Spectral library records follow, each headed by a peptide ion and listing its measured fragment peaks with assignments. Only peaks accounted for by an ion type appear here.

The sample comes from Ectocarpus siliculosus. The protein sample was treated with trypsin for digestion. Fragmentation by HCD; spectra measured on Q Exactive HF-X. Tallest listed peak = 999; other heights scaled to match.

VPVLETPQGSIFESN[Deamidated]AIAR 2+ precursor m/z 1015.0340
169.133;159 (a2), 175.119;77 (y1), 185.164;33 (internal VL-CO), 197.128;348 (b2), 213.160;40 (internal VL), 226.119;26 (internal PQ), 243.133;40 (internal LE), 246.156;42 (y2), 296.196;228 (b3), 310.212;189 (internal PVL)
326.171;24 (internal LET-H2O), 344.182;33 (internal LET), 359.242;29 (y3), 381.286;90 (a4), 409.280;140 (b4), 430.277;396 (y4), 439.255;188 (internal PVLE), 510.330;54 (a5), 538.322;232 (b5), 540.303;120 (internal PVLET)
545.306;64 (y5), 611.378;53 (a6), 621.360;131 (b6-H2O), 632.335;97 (y6), 639.372;195 (b6), 695.851;175 (y13++), 746.375;80 (y14++), 761.380;56 (y7), 864.488;25 (b8), 908.448;124 (y8)
956.500;32 (y18-H2O++), 956.998;42 (y18-H2O++ iso1), 965.502;83 (y18++), 1006.026;90 (precursor-H2O++), 1021.533;51 (y9), 1108.564;56 (y10), 1165.584;139 (y11), 1293.634;46 (y12), 1372.681;30 (y13-H2O), 1373.667;33 (y13-NH3)
1390.696;999 (y13), 1491.745;304 (y14), 1602.762;37 (y15-H2O), 1620.783;191 (y15), 1733.871;123 (y16)
Conf.: very high

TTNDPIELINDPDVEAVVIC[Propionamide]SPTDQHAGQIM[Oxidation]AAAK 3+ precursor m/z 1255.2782
340.186;548 (internal PIE), 414.160;166 (b4-H2O), 432.171;656 (b4), 453.270;469 (internal PIEL), 507.260;207 (y5), 512.238;212 (internal PDVEA), 529.224;187 (b5), 566.353;165 (internal PIELI), 611.301;309 (internal PDVEAV), 642.308;429 (b6)
727.853;207 (y14++), 753.342;233 (b7-H2O), 754.330;196 (b7-NH3), 771.355;779 (b7), 805.423;253 (y8), 858.394;259 (y16++), 866.426;268 (b8-H2O), 867.413;282 (b8-NH3), 876.458;226 (y9), 884.433;662 (b8)
914.938;230 (y17++), 964.472;251 (y18++), 980.499;166 (b9-NH3), 997.517;425 (b9), 1013.516;179 (y10), 1049.521;144 (y20++), 1111.555;163 (b10), 1141.577;310 (y11), 1163.586;155 (y22++), 1209.558;143 (b11-NH3)
1226.577;237 (b11), 1237.619;276 (y24-CH4SO++), 1269.614;999 (y24++), 1327.135;233 (y25++), 1384.153;602 (y26++), 1390.700;206 (y14-CH4SO), 1440.692;446 (y27++), 1454.704;610 (y14), 1497.237;246 (y28++), 1541.733;533 (y15)
1561.758;173 (y29++), 1651.785;246 (y16-CH4SO), 1715.785;817 (y16), 1764.859;177 (y17-CH4SO), 1828.875;603 (y17), 1863.946;149 (y18-CH4SO), 1927.941;456 (y18)
Conf.: high